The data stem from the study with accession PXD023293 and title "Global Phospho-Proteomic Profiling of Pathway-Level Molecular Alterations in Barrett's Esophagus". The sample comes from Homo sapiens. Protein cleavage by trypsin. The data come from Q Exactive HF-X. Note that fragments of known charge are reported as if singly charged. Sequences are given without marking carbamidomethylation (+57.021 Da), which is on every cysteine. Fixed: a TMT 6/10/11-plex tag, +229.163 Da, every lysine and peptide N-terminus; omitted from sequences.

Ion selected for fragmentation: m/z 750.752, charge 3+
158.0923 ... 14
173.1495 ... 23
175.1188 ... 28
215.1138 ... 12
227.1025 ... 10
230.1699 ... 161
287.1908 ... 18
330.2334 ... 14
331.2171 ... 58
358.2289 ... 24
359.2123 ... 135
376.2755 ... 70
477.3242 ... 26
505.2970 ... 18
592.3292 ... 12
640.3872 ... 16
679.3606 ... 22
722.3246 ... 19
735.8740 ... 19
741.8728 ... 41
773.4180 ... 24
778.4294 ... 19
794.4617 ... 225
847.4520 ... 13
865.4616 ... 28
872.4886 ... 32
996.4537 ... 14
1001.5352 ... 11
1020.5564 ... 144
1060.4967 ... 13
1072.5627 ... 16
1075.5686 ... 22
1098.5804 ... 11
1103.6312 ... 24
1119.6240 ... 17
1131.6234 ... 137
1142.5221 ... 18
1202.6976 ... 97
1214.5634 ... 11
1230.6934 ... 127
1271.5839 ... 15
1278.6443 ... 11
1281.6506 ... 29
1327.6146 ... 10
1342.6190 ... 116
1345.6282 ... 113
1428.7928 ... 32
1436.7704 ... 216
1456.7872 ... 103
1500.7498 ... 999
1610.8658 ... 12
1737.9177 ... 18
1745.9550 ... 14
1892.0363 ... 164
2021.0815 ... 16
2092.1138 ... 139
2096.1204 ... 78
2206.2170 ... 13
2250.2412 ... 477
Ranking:
#1 EPGCTKVPEPGYTK	firm
Formula: C92[13C]12H167N20[15N]3O29S | Calculated monoisotopic mass: 2249.2334 Da | Intensity explained: 48% | Bond coverage: 7 of 13 | Taxon: Homo sapiens | Observed mass: 2249.234 Da | Residues whose order the peaks leave open: P2-K6, P8-E9, P10-G11
Identified fragments: 230.1699 = intact tag, 331.2171 = a1, 359.2123 = b1, 376.2755 = y1, 477.3242 = y2, 640.3872 = y3, 773.4180 = internal-PGCTK, 794.4617 = y5, 872.4886 = internal-PGCTKV, 1020.5564 = y7, 1103.6312 = a6, 1119.6240 = y8, 1131.6234 = b6, 1202.6976 = a7, 1230.6934 = b7, 1428.7928 = a9, 1456.7872 = b9, 1610.8658 = b11, 1892.0363 = y13, 2250.2412 = parent